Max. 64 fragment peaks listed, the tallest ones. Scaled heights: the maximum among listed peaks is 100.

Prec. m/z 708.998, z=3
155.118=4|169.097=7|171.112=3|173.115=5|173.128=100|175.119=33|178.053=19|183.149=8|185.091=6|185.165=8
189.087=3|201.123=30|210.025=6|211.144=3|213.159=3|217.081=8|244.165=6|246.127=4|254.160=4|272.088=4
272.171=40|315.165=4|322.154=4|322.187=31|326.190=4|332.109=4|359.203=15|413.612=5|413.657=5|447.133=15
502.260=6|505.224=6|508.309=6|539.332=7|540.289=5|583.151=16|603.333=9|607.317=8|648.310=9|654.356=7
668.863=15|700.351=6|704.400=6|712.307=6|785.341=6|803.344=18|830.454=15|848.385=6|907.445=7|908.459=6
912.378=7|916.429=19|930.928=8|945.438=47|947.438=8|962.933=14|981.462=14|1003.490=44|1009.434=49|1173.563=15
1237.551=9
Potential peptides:
* TVSEDDLKDIPAEQM[+15.9949]DFR 90%
Formula: C89H141N23O35S
Theoretical neutral mass: 2123.9681 Da
Share of listed intensity explained: 46%
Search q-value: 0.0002
Protein: Myosin light chain kinase, smooth muscle (Mylk, Q6PDN3)
Residues: 897-914
Precursor neutral mass: 2123.972 Da
Order not shown by the fragments: T1-V2, S3-K8, D9-I10, P11-E13, Q14-D16
Marked peaks: y1 at 175.119; y2 at 322.187; y5 at 712.307; y8 at 1009.434; y8^2 at 505.224; y10 at 1237.551; y16^2 at 962.933; b2 at 201.123; y5-CH4SO at 648.310; y7-CH4SO at 848.385; y8-CH4SO at 945.438; y16-CH4SO^2 at 930.928; a2 at 173.128; int. SED at 332.109; int. SEDD at 447.133

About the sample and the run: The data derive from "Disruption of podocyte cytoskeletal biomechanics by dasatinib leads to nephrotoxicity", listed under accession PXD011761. The sample is from Mus musculus. The study asks how the kinase inhibitor dasatinib injures kidney podocytes and causes glomerular toxicity. Differentiated, conditionally immortalized mouse podocytes were treated for 1 h with 2 µM dasatinib or DMSO vehicle (3 replicates each). Tyrosine-phosphorylated proteins were enriched and quantified by label-free spectral counting. Conditions of this sample: strain: conditionally immortalized mouse podocyte line; material: differentiated podocytes (cultured cells); treatment: dasatinib; dose: 2 µM; time: 1 h treatment; extract: phosphotyrosine immunoprecipitation, in-gel trypsin digest. Digestion: trypsin. The peptides were measured on Q Exactive.